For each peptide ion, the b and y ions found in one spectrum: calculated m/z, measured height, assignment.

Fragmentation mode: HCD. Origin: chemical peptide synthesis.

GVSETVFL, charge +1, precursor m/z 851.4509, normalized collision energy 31
573.288;333 [b6]
474.219;999 [b5]
373.172;437 [b4]
279.170;833 [y2]
244.129;603 [b3]
157.097;395 [b2]

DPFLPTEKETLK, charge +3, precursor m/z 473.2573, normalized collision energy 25
945.525;90 [y8]
848.472;20 [y7]
747.425;10 [y6]
651.869;30 [y11 2+]
618.382;20 [y5]
603.342;340 [y10 2+]
529.808;230 [y9 2+]
490.287;20 [y4]
473.266;999 [y8 2+]
424.740;10 [y7 2+]
360.155;60 [b3]
213.087;80 [b2]
147.113;20 [y1]

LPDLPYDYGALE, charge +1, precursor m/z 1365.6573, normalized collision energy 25
1252.573;110 [y11]
1218.604;440 [b11]
1155.520;20 [y10]
1105.520;589 [b10]
1040.494;170 [y9]
1034.483;120 [b9]
977.461;350 [b8]
927.409;999 [y8]
814.398;539 [b7]
699.371;210 [b6]
552.266;30 [y5]
536.308;60 [b5]
439.255;180 [b4]
326.171;180 [b3]
211.144;20 [b2]

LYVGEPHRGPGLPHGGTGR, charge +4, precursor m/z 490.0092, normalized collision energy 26
791.403;50 [y16 2+]
698.371;90 [y14 2+]
681.343;30 [y7]
615.315;240 [y18 3+]
584.290;20 [y6]
560.961;999 [y17 3+]
527.938;340 [y16 3+]
508.931;20 [y15 3+]
503.265;10 [y11 2+]
465.917;130 [y14 3+]
447.231;50 [y5]
341.175;80 [y7 2+]
277.155;150 [b2]

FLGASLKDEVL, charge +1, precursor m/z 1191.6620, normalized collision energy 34
1060.567;430 [b10]
961.499;969 [b9]
931.509;110 [y9]
832.456;929 [b8]
803.451;140 [y7]
717.429;160 [b7]
716.419;170 [y6]
603.335;769 [y5]
589.334;180 [b6]
476.250;460 [b5]
389.218;320 [b4]
318.181;999 [b3]
261.160;719 [b2]
231.170;40 [y2]

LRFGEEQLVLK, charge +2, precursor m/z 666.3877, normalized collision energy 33
1185.663;300 [b10]
1072.579;919 [b9]
1062.583;70 [y9]
973.510;999 [b8]
915.515;30 [y8]
860.426;969 [b7]
732.367;270 [b6]
603.325;110 [b5]
536.793;50 [b9 2+]
487.259;170 [b8 2+]
472.349;50 [y4]
430.717;420 [b7 2+]
366.687;80 [b6 2+]
359.265;100 [y3]
270.192;70 [b2]
260.197;649 [y2]
147.113;609 [y1]

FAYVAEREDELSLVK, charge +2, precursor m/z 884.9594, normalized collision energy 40
1550.806;20 [y13]
1523.738;130 [b13]
1410.654;410 [b12]
1387.743;80 [y12]
1323.622;190 [b11]
1288.674;80 [y11]
1217.637;20 [y10]
1210.537;899 [b10]
1088.595;20 [y9]
1081.495;929 [b9]
966.468;90 [b8]
837.425;130 [b7]
688.424;20 [y6]
681.324;40 [b6]
605.772;20 [b10 2+]
559.381;20 [y5]
552.282;70 [b5]
541.251;20 [b9 2+]
481.245;100 [b4]
446.297;110 [y4]
382.176;599 [b3]
359.265;90 [y3]
246.181;559 [y2]
219.113;649 [b2]
147.113;999 [y1]

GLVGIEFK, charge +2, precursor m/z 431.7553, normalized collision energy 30
692.398;789 [y6]
593.329;999 [y5]
536.308;120 [y4]
423.224;130 [y3]
346.703;70 [y6 2+]
327.203;20 [b4]
294.181;410 [y2]
270.181;80 [b3]
171.113;480 [b2]
147.113;80 [y1]

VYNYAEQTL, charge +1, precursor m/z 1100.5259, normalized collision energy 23
969.431;999 [b8]
868.384;839 [b7]
838.394;170 [y7]
740.325;599 [b6]
724.351;190 [y6]
611.282;410 [b5]
561.288;140 [y5]
540.245;160 [b4]
490.251;100 [y4]
377.182;200 [b3]
361.208;110 [y3]

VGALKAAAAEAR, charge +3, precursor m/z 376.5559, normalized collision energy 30
900.526;10 [y9]
787.442;250 [y8]
682.425;20 [b8]
659.347;999 [y7]
611.388;10 [b7]
588.310;470 [y6]
517.273;250 [y5]
514.796;340 [y11 2+]
486.285;30 [y10 2+]
450.767;50 [y9 2+]
446.236;190 [y4]
394.225;260 [y8 2+]
375.199;110 [y3]
341.218;20 [b4]
246.156;330 [y2]
228.134;60 [b3]
175.119;90 [y1]
157.097;110 [b2]

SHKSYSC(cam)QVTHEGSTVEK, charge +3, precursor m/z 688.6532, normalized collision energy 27
1086.543;50 [y10]
1077.478;50 [b9]
987.474;150 [y9]
959.423;170 [b17 2+]
920.431;999 [y16 2+]
894.902;80 [b16 2+]
886.427;160 [y8]
856.383;759 [y15 2+]
845.368;110 [b15 2+]
812.867;190 [y14 2+]
794.844;50 [b14 2+]
749.368;100 [y7]
731.336;110 [y13 2+]
722.817;70 [b12 2+]
687.820;60 [y12 2+]
658.296;100 [b11 2+]
620.325;80 [y6]
539.243;50 [b9 2+]
494.241;80 [y9 2+]
489.709;50 [b8 2+]
443.717;60 [y8 2+]
375.224;40 [y3]
353.193;100 [b3]
276.155;40 [y2]
225.098;729 [b2]
147.113;140 [y1]

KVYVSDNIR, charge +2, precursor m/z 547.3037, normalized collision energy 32
965.505;350 [y8]
866.437;999 [y7]
703.373;250 [y6]
604.305;250 [y5]
517.273;30 [y4]
490.302;20 [b4]
402.246;100 [y3]
391.234;30 [b3]
228.171;70 [b2]
175.119;30 [y1]

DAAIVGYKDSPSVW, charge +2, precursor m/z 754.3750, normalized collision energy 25
1303.653;100 [b13]
1250.642;40 [y11]
1204.584;80 [b12]
1137.557;350 [y10]
1038.489;360 [y9]
1020.500;90 [b10]
981.468;70 [y8]
933.468;120 [b9]
818.404;60 [y7]
690.346;30 [b7]
602.796;20 [b12 2+]
575.282;20 [y5]
527.282;50 [b6]
488.250;100 [y4]
470.261;160 [b5]
371.193;579 [b4]
304.166;110 [y2]
258.108;999 [b3]
205.097;430 [y1]
187.071;210 [b2]